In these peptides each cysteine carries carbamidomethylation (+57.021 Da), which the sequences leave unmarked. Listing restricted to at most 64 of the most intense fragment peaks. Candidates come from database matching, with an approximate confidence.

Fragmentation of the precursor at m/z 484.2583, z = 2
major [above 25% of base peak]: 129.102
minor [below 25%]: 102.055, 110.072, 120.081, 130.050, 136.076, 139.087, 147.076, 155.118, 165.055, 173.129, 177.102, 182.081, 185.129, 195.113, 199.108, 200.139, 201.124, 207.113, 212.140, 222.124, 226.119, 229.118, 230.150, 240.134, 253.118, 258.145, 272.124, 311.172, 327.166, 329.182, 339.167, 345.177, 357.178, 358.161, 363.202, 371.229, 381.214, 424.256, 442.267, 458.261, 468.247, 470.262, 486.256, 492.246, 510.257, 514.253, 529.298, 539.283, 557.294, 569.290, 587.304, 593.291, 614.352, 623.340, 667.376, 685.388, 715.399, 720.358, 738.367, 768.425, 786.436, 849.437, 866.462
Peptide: TKDLEKAY [0.99]
PTMs: none; Share of listed intensity explained: 38%; Observed mass: 966.502 Da; Order taken from the database: none
Assignments: 102.055 (imm(E)); 136.076 (imm(Y)); 182.081 (y1); 212.140 (b2-H2O); 230.150 (b2); 253.118 (y2); 311.172 (int(EKA-H2O)); 327.166 (b3-H2O); 329.182 (int(EKA)); 345.177 (b3); 358.161 (int(DLE)); 363.202 (y3-H2O); 371.229 (int(LEK)); 381.214 (y3); 442.267 (int(LEKA)); 458.261 (b4); 486.256 (int(KDLE)); 492.246 (y4-H2O); 510.257 (y4); 569.290 (b5-H2O); 587.304 (b5); 623.340 (y5); 715.399 (b6); 720.358 (y6-H2O); 738.367 (y6); 768.425 (b7-H2O); 786.436 (b7); 849.437 (y7-NH3); 866.462 (y7)

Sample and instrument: The sample is from Caenorhabditis elegans. The sample: strain: syp-4::ha(ie29); gfp::cosa-1(meIs8); genotype: HA-tagged SYP-4, GFP-tagged COSA-1; material: meiotic nuclei from germline; time: young adult (48 hours after L1); medium: peptone-enriched nematode growth medium with E. coli OP50; treatment: bait: anti-HA antibody (SYP-4::HA); extract: anti-HA immunoprecipitation, in-gel digestion. The digesting enzyme was chymotrypsin.